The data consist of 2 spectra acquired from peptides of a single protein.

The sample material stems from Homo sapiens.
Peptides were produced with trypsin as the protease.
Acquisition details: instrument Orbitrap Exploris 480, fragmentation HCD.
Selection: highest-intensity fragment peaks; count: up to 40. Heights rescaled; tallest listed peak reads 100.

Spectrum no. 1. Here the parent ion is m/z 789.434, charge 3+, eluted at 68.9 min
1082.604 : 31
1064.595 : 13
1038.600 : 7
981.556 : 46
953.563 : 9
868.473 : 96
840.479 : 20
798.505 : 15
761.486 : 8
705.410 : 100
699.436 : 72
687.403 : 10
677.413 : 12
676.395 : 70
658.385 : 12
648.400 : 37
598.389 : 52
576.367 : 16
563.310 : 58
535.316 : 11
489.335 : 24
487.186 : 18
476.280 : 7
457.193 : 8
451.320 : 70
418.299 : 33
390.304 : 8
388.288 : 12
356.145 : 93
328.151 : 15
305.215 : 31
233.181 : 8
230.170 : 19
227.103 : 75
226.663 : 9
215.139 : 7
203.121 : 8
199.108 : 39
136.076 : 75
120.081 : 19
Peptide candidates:
1. (tmtpro)-LASEYLTPEEMVTFK(tmtpro): 99%
Labelled peaks:
1082.604 : 31 "b7"
1064.595 : 13 "b7-H2O"
1038.600 : 7 "n/a"
981.556 : 46 "b6"
953.563 : 9 "a6"
868.473 : 96 "b5"
840.479 : 20 "a5"
798.505 : 15 "y4"
761.486 : 8 "n/a"
705.410 : 100 "b4"
699.436 : 72 "y3"
687.403 : 10 "b4-H2O"
677.413 : 12 "a4"
676.395 : 70 "n/a"
658.385 : 12 "n/a"
648.400 : 37 "n/a"
598.389 : 52 "y2"
576.367 : 16 "b3"
563.310 : 58 "n/a"
535.316 : 11 "n/a"
489.335 : 24 "b2"
487.186 : 18 "internal-PEEM"
476.280 : 7 "n/a"
457.193 : 8 "internal-TPEE"
451.320 : 70 "y1"
418.299 : 33 "b1"
390.304 : 8 "a1"
388.288 : 12 "n/a"
356.145 : 93 "internal-PEE"
328.151 : 15 "internal-TPE"
305.215 : 31 "tag ion"
233.181 : 8 "n/a"
230.170 : 19 "n/a"
227.103 : 75 "internal-PE"
226.663 : 9 "n/a"
215.139 : 7 "internal-LT"
203.121 : 8 "n/a"
199.108 : 39 "internal-TP"
136.076 : 75 "immonium Y"
120.081 : 19 "immonium F"

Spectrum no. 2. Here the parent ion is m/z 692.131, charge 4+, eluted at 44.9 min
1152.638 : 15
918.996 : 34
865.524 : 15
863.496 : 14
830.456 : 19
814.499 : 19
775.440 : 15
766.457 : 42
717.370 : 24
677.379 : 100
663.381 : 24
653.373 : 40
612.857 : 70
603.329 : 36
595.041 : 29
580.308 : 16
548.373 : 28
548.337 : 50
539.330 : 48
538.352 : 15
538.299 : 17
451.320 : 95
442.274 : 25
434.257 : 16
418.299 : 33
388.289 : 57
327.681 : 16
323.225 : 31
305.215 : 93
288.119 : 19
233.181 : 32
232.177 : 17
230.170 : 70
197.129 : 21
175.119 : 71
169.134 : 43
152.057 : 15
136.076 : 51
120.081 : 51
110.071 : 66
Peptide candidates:
1. (tmtpro)-EAGTK(tmtpro)EEPVTADVINPM(ox)ALR: 99%
Labelled peaks:
1152.638 : 15 "y11-CH4SO"
918.996 : 34 "b12++"
865.524 : 15 "y8-CH4SO"
863.496 : 14 "n/a"
830.456 : 19 "y7"
814.499 : 19 "n/a"
775.440 : 15 "b9++"
766.457 : 42 "y7-CH4SO"
717.370 : 24 "y6"
677.379 : 100 "b7++"
663.381 : 24 "n/a"
653.373 : 40 "y6-CH4SO"
612.857 : 70 "b6++"
603.329 : 36 "y5"
595.041 : 29 "n/a"
580.308 : 16 "n/a"
548.373 : 28 "n/a"
548.337 : 50 "b5++"
539.330 : 48 "b5-H2O++"
538.352 : 15 "n/a"
538.299 : 17 "n/a"
451.320 : 95 "n/a"
442.274 : 25 "y4-CH4SO"
434.257 : 16 "b1"
418.299 : 33 "n/a"
388.289 : 57 "n/a"
327.681 : 16 "n/a"
323.225 : 31 "n/a"
305.215 : 93 "tag ion"
288.119 : 19 "internal-TAD"
233.181 : 32 "n/a"
232.177 : 17 "n/a"
230.170 : 70 "n/a"
197.129 : 21 "n/a"
175.119 : 71 "y1"
169.134 : 43 "n/a"
152.057 : 15 "n/a"
136.076 : 51 "n/a"
120.081 : 51 "n/a"
110.071 : 66 "n/a"

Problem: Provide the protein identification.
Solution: U4/U6.U5 tri-snRNP-associated protein 1 (SART1, O43290).

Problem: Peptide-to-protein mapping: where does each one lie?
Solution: EAGTKEEPVTADVINPMALR (143-162), LASEYLTPEEMVTFK (386-400).

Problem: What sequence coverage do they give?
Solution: Of the 800 residues in the protein, the peptides cover 35, or 4%.